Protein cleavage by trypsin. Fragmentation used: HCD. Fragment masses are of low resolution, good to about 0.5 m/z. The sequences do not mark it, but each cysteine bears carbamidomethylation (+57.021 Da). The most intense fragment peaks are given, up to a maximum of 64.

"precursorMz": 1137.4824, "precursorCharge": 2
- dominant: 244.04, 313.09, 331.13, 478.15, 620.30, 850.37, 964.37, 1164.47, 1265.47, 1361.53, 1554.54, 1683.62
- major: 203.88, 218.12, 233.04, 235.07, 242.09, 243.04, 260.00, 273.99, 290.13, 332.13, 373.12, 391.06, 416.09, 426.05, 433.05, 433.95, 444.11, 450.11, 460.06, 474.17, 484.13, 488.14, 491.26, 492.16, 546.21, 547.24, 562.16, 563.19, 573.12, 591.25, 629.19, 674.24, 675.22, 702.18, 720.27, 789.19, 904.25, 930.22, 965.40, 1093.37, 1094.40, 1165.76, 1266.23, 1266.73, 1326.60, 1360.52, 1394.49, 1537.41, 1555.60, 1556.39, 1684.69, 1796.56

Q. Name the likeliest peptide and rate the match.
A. {"FSDGAIECETAENTEECIAK": 0.99}

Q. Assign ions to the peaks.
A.
y2	218.12
b2	235.07
y3-H2O	313.09
y3	331.13
a5	450.11
b5-H2O	460.06
y4-NH3	474.17
b5	478.15
y4	491.26
a6	563.19
b6-H2O	573.12
b6	591.25
y5	620.30
b7-H2O	702.18
b7	720.27
y7	850.37
y8	964.37
y8 isotope	965.40
y9	1093.37
y9 isotope	1094.40
y10	1164.47
y11	1265.47
y12	1394.49
y13	1554.54
y13 isotope	1555.60
y14	1683.62
y14 isotope	1684.69

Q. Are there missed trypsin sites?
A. Missed cleavages: none.

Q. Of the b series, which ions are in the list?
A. b2, b5, b6 and b7.

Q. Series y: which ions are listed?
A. y2, y3, y4, y5, y7, y8, y9, y10, y11, y12, y13 and y14.

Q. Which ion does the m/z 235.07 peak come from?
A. At m/z 235.07 the ion is b2, which denotes the first 2 residues (FS), charge 1+.